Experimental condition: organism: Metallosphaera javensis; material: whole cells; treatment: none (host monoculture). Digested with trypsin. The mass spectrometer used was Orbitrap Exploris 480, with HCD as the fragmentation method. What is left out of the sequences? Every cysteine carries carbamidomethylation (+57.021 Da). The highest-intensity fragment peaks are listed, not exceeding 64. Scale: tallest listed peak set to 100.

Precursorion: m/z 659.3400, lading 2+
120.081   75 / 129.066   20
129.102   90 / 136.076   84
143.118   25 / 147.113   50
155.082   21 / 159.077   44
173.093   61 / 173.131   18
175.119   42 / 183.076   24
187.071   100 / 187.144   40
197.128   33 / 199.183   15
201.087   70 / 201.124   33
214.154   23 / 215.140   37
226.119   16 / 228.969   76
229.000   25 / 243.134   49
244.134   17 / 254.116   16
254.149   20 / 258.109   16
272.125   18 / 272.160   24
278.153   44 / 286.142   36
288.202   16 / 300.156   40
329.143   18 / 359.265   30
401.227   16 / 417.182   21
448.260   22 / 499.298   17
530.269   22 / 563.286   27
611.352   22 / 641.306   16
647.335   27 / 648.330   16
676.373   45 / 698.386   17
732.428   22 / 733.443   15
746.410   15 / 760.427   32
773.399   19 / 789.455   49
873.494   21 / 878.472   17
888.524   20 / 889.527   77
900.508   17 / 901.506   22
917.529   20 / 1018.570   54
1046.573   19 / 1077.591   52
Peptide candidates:
1. EAAEQILN[+0.9840]GIMK - 99%
Calculated monoisotopic mass: 1316.6646 Da
Mass error: +0.6 ppm
Backbone bonds with an ion: 8 of 11
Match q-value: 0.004
Precursor neutral mass: 1316.665 Da
Peak identities:
ion	m/z
y1-H2O	129.102
y1	147.113
a2	173.093
b2-H2O	183.076
b2	201.087
a3	244.134
b3-H2O	254.116
b3	272.125
y2	278.153
internal LN[+0.9840]G	286.142
internal N[+0.9840]GIM	417.182
y4	448.260
y5	563.286
y6	676.373
y7	789.455
y9	1046.573